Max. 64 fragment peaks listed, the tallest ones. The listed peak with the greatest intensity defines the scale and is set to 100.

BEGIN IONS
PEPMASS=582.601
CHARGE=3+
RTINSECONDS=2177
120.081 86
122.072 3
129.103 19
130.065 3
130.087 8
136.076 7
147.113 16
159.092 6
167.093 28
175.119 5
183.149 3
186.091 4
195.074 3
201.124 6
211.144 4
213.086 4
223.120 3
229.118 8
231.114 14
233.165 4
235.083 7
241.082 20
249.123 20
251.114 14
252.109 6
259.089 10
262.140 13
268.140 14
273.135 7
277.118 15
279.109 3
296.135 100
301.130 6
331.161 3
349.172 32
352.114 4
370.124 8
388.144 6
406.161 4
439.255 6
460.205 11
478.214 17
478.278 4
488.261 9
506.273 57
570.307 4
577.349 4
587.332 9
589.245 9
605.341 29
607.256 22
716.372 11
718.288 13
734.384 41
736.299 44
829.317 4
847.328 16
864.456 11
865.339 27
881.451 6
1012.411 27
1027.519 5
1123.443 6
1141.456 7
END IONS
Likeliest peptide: (+57.02)-HTPLVEFEEEESDK
Assignment confidence: low
Not ruled out: H(+57.02)TPLVEFEEEESDK (very low)
Explained peaks for the first candidate:
120.081	Imm-F
129.103	y1-H2O
130.087	y1-NH3
147.113	y1
167.093	a1
183.149	int PL-CO
201.124	int VE-CO
211.144	int PL
229.118	int VE
249.123	int EF-CO
262.140	y2
268.140	a2
277.118	int EF
296.135	b2
331.161	y3-H2O
349.172	y3
406.161	int EFE
439.255	int PLVE
460.205	y4-H2O
478.214	y4
478.278	a4
488.261	b4-H2O
506.273	b4
577.349	a5
587.332	b5-H2O
589.245	y5-H2O
605.341	b5
607.256	y5
716.372	b6-H2O
718.288	y6-H2O
734.384	b6
736.299	y6
847.328	y7-H2O
865.339	y7
881.451	b7
1012.411	y8
1123.443	y9-H2O
1141.456	y9

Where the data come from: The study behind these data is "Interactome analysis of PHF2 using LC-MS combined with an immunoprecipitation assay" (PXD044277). Source species: Homo sapiens. Sample details: strain: HepG2; material: cells; genotype: overexpression of Flag/SBP-tagged PHF2; extract: streptavidin affinity pull-down; treatment: bait: Flag/SBP-PHF2. Cleaved with trypsin. Instrument used: Q Exactive. Fragmentation used: HCD.